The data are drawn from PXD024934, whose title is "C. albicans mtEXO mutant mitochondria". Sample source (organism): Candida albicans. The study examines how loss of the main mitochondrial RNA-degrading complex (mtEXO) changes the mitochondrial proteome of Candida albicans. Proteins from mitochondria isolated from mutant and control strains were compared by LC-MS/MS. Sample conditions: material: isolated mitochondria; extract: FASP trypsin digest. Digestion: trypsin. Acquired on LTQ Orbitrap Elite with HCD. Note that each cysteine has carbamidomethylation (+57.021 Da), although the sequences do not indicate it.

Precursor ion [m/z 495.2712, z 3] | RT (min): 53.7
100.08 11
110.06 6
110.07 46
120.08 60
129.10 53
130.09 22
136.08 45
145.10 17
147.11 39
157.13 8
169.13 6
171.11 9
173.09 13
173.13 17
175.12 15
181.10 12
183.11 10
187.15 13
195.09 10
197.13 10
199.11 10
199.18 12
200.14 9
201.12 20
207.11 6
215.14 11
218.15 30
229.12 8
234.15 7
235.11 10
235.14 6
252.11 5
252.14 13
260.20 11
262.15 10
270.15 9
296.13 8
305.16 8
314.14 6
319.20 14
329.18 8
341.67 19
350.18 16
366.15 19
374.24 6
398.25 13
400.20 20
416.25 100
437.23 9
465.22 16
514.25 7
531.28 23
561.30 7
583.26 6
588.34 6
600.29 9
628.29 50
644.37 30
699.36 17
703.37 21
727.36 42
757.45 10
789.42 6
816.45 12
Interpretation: YVHGGNVLIDPTAK [99%]
Formula: C67H106N18O20; Calculated monoisotopic mass: 1482.7831 Da; Precursor error: +5.9 ppm; Matched intensity: 64%; Bonds covered: 10 of 13; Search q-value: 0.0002; Neutral mass: 1482.792 Da
Peak labels:
* 147.11 = y1
* 218.15 = y2
* 319.20 = y3
* 416.25 = y4
* 531.28 = y5
* 644.37 = y6
* 757.45 = y7
* 400.20 = b3
* 514.25 = b5
* 628.29 = b6
* 727.36 = b7
* 129.10 = y1-H2O
* 130.09 = y1-NH3
* 200.14 = y2-H2O
* 201.12 = y2-NH3
* 398.25 = y4-H2O
* 235.14 = a2
* 600.29 = a6
* 699.36 = a7
* 171.11 = internal-PT-CO
* 181.10 = internal-PT-H2O
* 195.09 = internal-HG
* 199.11 = internal-PT
* 229.12 = internal-ID
* 252.11 = internal-HGG
* 252.14 = internal-PTA-H2O
* 270.15 = internal-PTA
* 296.13 = internal-DPT-H2O
* 314.14 = internal-DPT
* 366.15 = internal-HGGN
* 110.07 = imm H
* 136.08 = imm Y
Another precursor seems to contribute: ATLDDVNIK, charge 2, m/z 494.77; its peaks: b2 173.09, y2 260.20, y3 374.24, y5 588.34, y6 703.37, y7 816.45